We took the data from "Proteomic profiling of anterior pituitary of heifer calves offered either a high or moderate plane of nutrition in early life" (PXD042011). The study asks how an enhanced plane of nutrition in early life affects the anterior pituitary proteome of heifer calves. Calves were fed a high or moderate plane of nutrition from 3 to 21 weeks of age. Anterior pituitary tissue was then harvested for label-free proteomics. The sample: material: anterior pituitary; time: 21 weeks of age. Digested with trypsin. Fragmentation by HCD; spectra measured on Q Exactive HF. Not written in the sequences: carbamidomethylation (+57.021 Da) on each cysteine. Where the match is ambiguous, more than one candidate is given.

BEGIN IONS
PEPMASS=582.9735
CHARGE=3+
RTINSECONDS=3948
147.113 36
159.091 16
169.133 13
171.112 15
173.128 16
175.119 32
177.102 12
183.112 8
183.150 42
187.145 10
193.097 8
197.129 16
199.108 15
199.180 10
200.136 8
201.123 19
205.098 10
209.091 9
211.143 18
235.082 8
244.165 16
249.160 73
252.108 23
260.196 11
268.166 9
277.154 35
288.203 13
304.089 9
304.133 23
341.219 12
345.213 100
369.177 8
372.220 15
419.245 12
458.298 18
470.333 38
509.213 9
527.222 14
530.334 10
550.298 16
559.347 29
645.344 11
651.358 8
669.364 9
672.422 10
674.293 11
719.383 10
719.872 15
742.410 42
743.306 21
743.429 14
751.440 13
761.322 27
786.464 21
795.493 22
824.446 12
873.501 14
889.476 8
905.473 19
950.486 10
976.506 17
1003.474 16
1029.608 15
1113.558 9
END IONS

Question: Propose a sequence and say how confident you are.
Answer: NHSTSFSLSNLTLPTK, almost certain, 99%

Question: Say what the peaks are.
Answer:
mz,ion
147.113,y(1) +K
345.213,y(3) +PT
458.298,y(4) +L
559.347,y(5) +T
672.422,y(6) +L
786.464,y(7) +N
873.501,y(8) +S
252.108,b(2) +NH
527.222,b(5) +STS
674.293,b(6) +F
761.322,b(7) +S
235.082,b(2)-17
509.213,b(5)-18
743.306,b(7)-18
Likely co-fragmented peptide: VPLGPGLHAYPDELIR/3 at m/z 582.99, with y(1) 175.119, b(2) 197.129, y(2) 288.203, y(4) 530.334, y(6) 742.410, y(7) 905.473, y(8) 976.506